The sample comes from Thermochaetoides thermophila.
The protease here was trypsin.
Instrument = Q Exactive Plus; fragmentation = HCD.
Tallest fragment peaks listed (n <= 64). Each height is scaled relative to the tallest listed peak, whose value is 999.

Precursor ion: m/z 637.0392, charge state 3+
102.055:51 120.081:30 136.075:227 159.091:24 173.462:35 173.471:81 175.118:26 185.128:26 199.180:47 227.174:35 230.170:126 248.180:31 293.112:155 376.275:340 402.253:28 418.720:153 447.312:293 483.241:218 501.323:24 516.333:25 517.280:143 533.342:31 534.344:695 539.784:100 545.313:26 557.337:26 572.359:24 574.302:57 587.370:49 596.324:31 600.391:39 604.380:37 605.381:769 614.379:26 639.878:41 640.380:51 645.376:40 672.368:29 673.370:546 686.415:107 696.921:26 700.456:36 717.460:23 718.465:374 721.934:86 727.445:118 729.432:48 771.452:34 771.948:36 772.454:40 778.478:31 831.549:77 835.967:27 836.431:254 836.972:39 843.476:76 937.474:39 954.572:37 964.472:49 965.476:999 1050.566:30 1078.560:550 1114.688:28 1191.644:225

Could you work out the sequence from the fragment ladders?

The precursor at m/z 637.0392 with charge 3+ has a neutral mass of 1908.096 Da.

The y ions, taken from the C-terminus, build up from water plus a proton (19.018):
y1 376.275: +357.257 = K(+229.16)
y2 447.312: +71.037 = A
y3 534.344: +87.032 = S
y4 605.381: +71.037 = A
y5 718.465: +113.084 = L/I
y6 831.549: +113.084 = L/I
Delta (MH+ - last y): 1077.55 = an open gap

In the b series, reading runs from the N-terminus and begins at a proton (1.007):
b2 402.253: +401.246 = perhaps A + T, after taking off the terminal +229.16 (order unknown)
b3 517.280: +115.027 = D
b4 574.302: +57.022 = G
b5 673.370: +99.068 = V
b6 836.431: +163.061 = Y
b7 965.476: +129.045 = E
b8 1078.560: +113.084 = L/I
b9 1191.644: +113.084 = L/I

That gives [401.246]DGVYELLLASAK(+229.16); these steps do not settle the rest. Any L could be I.

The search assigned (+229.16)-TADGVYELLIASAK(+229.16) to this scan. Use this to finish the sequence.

Gap 401.246 -> (+229.16)-TA (401.248)
Total: 1908.097 Da calculated, 1908.096 Da from the precursor.

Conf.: 0.99
Labelled peaks: 965.476 is b7; 605.381 is y4; 534.344 is y3; 1078.560 is b8; 673.370 is b5; 718.465 is y5; 376.275 is y1; 447.312 is y2; 836.431 is b6; 136.075 is imm Y; 1191.644 is b9; 293.112 is int. YE; 517.280 is b3; 230.170 is cleaved tag; 831.549 is y6; 574.302 is b4; 102.055 is imm E; 587.370 is y4-H2O; 199.180 is int. LL-CO; 645.376 is a5; 700.456 is y5-H2O; 227.174 is int. LL; 1050.566 is a8; 402.253 is b2; 185.128 is int. IA; 696.921 is y11^2; 516.333 is y3-H2O